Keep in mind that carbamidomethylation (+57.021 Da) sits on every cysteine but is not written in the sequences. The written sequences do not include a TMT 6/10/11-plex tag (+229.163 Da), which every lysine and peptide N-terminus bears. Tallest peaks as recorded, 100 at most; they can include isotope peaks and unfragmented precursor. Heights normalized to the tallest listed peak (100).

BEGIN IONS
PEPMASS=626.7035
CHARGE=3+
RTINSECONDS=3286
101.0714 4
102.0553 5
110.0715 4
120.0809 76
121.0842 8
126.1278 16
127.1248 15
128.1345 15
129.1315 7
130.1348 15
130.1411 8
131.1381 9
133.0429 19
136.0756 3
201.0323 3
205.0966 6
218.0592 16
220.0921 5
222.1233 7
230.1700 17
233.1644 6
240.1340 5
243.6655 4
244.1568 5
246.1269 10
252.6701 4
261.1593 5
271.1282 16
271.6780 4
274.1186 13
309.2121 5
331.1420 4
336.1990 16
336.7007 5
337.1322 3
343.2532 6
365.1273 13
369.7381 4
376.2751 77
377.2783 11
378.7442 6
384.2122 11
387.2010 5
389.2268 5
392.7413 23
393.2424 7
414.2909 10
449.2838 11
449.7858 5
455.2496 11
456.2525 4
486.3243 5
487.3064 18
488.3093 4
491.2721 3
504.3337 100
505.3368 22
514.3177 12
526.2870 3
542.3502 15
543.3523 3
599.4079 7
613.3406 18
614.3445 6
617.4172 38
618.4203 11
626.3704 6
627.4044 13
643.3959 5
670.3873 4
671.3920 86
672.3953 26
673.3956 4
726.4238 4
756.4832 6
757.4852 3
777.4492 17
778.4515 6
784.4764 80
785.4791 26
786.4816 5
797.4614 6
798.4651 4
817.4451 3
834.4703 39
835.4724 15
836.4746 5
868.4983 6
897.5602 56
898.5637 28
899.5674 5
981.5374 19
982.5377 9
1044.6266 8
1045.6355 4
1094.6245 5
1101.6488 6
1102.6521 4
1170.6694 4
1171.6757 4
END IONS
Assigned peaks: 376.2751 y1, 504.3337 y2, 252.6701 y2^2+, 617.4172 y3, 309.2121 y3^2+, 777.4492 y4, 389.2268 y4^2+, 834.4703 y5, 981.5374 y6, 491.2721 y6^2+, 1094.6245 y7, 343.2532 b1, 414.2909 b2, 542.3502 b3, 671.3920 b4, 784.4764 b5, 897.5602 b6, 1044.6266 b7, 1101.6488 b8, 486.3243 y2-18, 487.3064 y2-17, 244.1568 y2-17^2+, 599.4079 y3-18, 817.4451 y5-17, 643.3959 a4, 756.4832 a5, 205.0966 FG internal, 218.0592 GC internal, 233.1644 LF-28 internal, 261.1593 LF internal, 331.1420 GCL internal, 365.1273 FGC internal, 101.0714 imm. Q, 102.0553 imm. E, 120.0809 imm. F, 133.0429 imm. C(cam), 230.1700 cleaved tag, 126.1278 reporter, 127.1248 reporter, 128.1345 reporter, 129.1315 reporter, 130.1348 reporter, 130.1411 reporter, 131.1381 reporter, 121.0842 imm. F isotope, 377.2783 y1 isotope, 488.3093 y2-17 isotope, 505.3368 y2 isotope, 543.3523 b3 isotope, 618.4203 y3 isotope, 672.3953 b4 isotope, 673.3956 b4 2nd isotope, 757.4852 a5 isotope, 778.4515 y4 isotope, 785.4791 b5 isotope, 786.4816 b5 2nd isotope, 835.4724 y5 isotope, 836.4746 y5 2nd isotope, 898.5637 b6 isotope, 899.5674 b6 2nd isotope, 982.5377 y6 isotope, 1045.6355 b7 isotope, 1102.6521 b8 isotope
Peptide matches:
1. LAQEILFGCLQK | 0.99
Mods: only the fixed ones; Formula: C80[13C]8H146N18[15N]2O22S; Calculated monoisotopic mass: 1877.0850 Da; Explained intensity: 80%; Backbone bonds with an ion: 11 of 11; Protein: ATP-dependent Clp protease ATP-binding subunit ClpA (clpA, A0A6P1ZJ79); Neutral mass: 1877.089 Da; Order not fixed by the main ion series: none

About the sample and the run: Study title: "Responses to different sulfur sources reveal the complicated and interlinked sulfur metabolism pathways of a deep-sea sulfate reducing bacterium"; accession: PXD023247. The sample comes from Oceanidesulfovibrio marinus. Sample details: run type: fraction series; strain: CS1; material: cells. Digestion of the proteins employed trypsin. Fragmentation was carried out by HCD, with Q Exactive Plus as the instrument.